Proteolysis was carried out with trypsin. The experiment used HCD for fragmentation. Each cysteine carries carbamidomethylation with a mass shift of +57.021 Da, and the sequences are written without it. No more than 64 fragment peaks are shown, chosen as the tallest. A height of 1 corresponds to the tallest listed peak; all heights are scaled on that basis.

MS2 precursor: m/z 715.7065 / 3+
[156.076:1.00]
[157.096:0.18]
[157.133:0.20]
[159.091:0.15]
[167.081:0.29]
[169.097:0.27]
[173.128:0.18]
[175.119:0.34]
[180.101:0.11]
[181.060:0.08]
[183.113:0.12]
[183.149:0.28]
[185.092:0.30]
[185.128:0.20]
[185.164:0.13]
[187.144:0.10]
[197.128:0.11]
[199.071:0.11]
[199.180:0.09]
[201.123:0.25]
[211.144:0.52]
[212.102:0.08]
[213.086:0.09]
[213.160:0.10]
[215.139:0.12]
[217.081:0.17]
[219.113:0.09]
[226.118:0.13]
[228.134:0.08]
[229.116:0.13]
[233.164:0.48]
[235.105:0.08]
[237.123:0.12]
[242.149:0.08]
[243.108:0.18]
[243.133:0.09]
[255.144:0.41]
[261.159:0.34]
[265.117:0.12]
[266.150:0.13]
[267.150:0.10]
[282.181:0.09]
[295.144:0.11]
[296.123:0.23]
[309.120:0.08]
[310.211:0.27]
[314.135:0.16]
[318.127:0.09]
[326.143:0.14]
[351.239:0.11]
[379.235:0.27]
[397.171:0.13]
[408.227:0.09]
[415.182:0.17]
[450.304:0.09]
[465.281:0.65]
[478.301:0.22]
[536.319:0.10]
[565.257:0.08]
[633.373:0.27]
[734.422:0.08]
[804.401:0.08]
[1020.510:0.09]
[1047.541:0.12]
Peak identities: 156.076: y1+ | 255.144: y2+ | 465.281: y4+ | 536.319: y5+ | 633.373: y6+ | 734.422: y7+ | 1047.541: y10+ | 261.159: b2+ | 408.227: b3+ | 804.401: b7-H2O+ | 233.164: a2+ | 266.150: int(PAP) | 282.181: int(APL) | 296.123: int(PSE-H2O) | 310.211: int(PLV) | 314.135: int(PSE) | 318.127: int(SET) | 379.235: int(PAPL) | 415.182: int(PSET) | 478.301: int(PAPLV)
Top candidate: IFFANQTYLPSETPAPLVH
Conf.: almost certain, 99%
Intensity explained: 44%
Backbone bonds with an ion: 9 of 18
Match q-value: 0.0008
Neutral mass: 2144.098 Da
Peptide ends: one end was not made by the enzyme